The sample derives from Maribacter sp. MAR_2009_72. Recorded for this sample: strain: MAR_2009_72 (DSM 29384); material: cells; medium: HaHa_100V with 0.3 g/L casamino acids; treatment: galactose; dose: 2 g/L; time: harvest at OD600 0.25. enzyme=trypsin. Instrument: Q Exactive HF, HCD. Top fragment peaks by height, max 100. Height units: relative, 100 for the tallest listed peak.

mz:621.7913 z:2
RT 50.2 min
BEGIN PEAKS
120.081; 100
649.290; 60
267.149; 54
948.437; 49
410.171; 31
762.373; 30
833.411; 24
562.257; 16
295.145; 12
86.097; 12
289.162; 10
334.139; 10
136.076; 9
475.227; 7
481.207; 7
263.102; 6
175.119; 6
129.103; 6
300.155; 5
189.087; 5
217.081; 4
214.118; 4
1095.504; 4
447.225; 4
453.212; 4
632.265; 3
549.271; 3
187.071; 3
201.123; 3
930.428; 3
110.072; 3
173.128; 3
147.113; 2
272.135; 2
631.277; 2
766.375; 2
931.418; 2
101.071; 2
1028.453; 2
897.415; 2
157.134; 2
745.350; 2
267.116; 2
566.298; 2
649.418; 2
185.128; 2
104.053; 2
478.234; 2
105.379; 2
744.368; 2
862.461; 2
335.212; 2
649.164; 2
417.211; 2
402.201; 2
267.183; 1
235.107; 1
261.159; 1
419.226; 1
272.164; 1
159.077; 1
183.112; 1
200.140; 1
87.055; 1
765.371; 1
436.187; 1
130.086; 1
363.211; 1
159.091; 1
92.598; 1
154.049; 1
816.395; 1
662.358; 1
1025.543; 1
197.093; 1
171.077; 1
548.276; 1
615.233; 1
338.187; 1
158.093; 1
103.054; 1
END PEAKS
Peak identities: 120.081 (immonium F), 649.290 (y(6)), 267.149 (a(2)), 948.437 (y(9)), 410.171 (b(3)), 762.373 (y(7)), 833.411 (y(8)), 562.257 (y(5)), 295.145 (b(2)), 86.097 (immonium L/I), 289.162 (y(2)), 334.139 (int. FDA), 475.227 (y(4)), 481.207 (b(4)), 263.102 (int. FD), 175.119 (y(1)), 300.155 (int. DAL), 1095.504 (y(10)), 447.225 (int. FDAL), 453.212 (a(4)), 632.265 (y(6)-NH3), 187.071 (int. DA), 201.123 (int. LS), 930.428 (y(9)-H2O), 173.128 (int. LS-CO), 272.135 (y(2)-NH3), 631.277 (y(6)-H2O), 931.418 (y(9)-NH3), 157.134 (int. AL-CO), 745.350 (y(7)-NH3), 185.128 (int. AL), 744.368 (y(7)-H2O), 417.211 (y(8)^2+), 235.107 (int. FD-CO), 159.077 (int. DA-CO), 183.112 (int. LS-H2O), 87.055 (immonium N), 158.093 (y(1)-NH3)
Match: FFDALSSGENR
Conf.: high, 99%
Other contenders: none found
Molecular formula: C54H79N15O19
Precursor error: +0.3 ppm
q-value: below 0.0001
Observed mass: 1241.568 Da
Order taken from the database: G8-E9